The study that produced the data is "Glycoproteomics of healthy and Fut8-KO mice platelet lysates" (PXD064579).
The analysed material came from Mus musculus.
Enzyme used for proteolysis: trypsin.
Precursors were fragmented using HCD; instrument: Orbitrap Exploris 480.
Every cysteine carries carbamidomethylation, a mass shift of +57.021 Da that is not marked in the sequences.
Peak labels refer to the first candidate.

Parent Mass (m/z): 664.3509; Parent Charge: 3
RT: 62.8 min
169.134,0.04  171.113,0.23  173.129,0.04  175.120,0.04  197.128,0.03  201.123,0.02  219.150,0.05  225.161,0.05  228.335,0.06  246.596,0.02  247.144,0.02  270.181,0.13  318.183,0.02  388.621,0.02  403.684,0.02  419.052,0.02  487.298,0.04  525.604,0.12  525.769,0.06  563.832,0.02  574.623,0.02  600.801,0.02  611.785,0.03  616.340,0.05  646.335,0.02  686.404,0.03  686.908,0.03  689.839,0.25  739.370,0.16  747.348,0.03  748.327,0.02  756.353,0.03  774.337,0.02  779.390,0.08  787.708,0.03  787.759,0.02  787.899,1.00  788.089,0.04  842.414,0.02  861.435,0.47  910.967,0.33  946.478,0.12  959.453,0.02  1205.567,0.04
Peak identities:
169.134: internal PV-CO
171.113: b2
175.120: y1
197.128: internal PV
219.150: internal VF-CO
247.144: internal VF
270.181: b3
318.183: internal AVF
487.298: y4
525.769: y8^2
574.623: y15^3
616.340: y5
689.839: y12^2
739.370: y13^2
779.390: b15-H2O^2
787.899: y14^2
861.435: y15^2
910.967: y16^2
946.478: y17^2
Proposed peptide: VAVFPVGVGDRYDEAQLR, confident
Mods: none; Error: +1.8 ppm; Backbone bonds with an ion: 10 of 17; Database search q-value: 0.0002; Observed mass: 1990.031 Da; Stretches of unproven order: G7-D10, R11-D13, A15-L17